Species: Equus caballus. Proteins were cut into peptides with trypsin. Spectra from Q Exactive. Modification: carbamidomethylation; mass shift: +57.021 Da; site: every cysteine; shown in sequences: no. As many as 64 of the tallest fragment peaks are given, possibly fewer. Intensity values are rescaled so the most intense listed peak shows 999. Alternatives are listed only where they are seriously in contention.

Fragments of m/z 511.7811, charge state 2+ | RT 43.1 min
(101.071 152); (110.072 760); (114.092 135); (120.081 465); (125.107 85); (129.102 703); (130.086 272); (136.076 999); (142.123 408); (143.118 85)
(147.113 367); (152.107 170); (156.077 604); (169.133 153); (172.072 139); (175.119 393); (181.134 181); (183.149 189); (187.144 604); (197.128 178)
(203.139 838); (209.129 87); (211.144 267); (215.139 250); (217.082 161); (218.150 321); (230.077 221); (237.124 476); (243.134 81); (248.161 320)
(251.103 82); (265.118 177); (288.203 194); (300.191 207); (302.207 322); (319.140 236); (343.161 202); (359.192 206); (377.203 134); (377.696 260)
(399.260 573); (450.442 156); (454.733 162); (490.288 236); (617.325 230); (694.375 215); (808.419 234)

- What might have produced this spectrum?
  LTNGFLETK (99%)

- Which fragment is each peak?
  120.081 is immonium F, 129.102 is y1-H2O, 130.086 is y1-NH3, 147.113 is y1, 187.144 is a2, 197.128 is b2-H2O, 215.139 is b2, 248.161 is y2, 319.140 is internal-NGF, 359.192 is y3-H2O, 377.203 is y3, 490.288 is y4, 694.375 is y6, 808.419 is y7

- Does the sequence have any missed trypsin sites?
  None were missed.

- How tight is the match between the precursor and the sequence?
  The calculated value is m/z 511.7795, and the resulting error is +3.2 ppm.

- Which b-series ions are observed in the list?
  b2.